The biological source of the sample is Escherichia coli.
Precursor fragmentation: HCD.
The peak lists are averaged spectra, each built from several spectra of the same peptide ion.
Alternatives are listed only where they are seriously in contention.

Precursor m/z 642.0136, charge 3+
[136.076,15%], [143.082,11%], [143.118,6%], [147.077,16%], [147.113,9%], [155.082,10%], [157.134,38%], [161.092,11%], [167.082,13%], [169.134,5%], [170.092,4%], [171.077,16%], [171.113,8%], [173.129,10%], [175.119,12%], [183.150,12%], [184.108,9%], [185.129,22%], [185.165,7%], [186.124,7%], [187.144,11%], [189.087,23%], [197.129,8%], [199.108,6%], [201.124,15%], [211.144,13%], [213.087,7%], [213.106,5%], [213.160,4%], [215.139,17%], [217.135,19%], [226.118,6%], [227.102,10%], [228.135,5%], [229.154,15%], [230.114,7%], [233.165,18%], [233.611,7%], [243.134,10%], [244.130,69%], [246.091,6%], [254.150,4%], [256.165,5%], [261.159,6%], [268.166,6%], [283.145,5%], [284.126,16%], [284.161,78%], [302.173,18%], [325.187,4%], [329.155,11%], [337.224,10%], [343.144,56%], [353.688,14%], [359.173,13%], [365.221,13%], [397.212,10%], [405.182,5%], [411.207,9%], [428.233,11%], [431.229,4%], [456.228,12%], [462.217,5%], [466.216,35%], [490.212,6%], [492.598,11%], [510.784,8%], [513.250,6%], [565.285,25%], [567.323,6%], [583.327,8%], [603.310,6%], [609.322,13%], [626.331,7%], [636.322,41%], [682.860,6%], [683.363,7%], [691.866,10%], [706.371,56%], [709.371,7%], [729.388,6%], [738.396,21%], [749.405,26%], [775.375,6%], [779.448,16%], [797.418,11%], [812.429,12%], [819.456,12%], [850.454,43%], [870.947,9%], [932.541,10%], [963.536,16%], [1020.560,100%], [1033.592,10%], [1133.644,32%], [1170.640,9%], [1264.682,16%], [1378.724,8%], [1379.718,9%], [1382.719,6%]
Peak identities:
mz,ion
175.119,y1
609.322,y5
706.371,y6
353.688,y6 2+
819.456,y7
932.541,y8
1033.592,y9
1170.640,y10
171.113,b2
626.331,b6
1378.724,y12-NH3
143.118,a2
1379.718,y12-NH3 iso1
Rank 1: AVFPNPQHTLLPGMFVR
Probability: 90%
Could also be: none
Calculated monoisotopic mass: 1923.0189 Da
Intensity explained: 12%
From protein: Multidrug export protein AcrE (acrE, P24180)
Protein positions: 277-293
Residues the ladder does not order: A1-V2, F3-P6, G13-V16